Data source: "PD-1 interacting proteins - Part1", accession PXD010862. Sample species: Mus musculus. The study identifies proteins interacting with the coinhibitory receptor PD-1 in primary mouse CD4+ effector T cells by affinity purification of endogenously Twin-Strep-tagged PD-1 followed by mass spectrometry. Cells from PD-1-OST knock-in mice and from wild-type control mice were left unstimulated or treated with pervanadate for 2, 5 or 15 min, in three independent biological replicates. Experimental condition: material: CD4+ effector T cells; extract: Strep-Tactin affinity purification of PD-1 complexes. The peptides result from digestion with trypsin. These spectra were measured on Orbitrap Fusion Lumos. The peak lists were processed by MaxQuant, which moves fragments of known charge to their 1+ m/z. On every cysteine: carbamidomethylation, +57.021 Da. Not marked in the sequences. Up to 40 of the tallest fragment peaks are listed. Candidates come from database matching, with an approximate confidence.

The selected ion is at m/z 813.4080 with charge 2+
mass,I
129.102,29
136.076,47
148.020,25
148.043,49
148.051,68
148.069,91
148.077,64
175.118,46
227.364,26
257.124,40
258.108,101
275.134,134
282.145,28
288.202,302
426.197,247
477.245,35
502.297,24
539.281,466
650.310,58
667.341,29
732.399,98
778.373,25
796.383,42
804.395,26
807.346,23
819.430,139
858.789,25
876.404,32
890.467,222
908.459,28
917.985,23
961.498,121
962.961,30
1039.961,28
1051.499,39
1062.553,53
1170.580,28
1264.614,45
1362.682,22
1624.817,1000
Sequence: LTFSDTAASGVVSQSR (99%)
Chemical formula: C68H112N20O26
Theoretical neutral mass: 1624.8057 Da
Precursor mass error: -2.6 ppm
Matched intensity: 21%
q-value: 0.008
From protein: Probable ribonuclease ZC3H12D (Zc3h12d, Q8BIY3)
Annotation: 175.118 = y1 | 477.245 = y4 | 732.399 = y7 | 804.395 = precursor-H2O²⁺ | 819.430 = y8 | 876.404 = b9-H2O | 890.467 = y9 | 961.498 = y10 | 1062.553 = y11 | 1264.614 = y13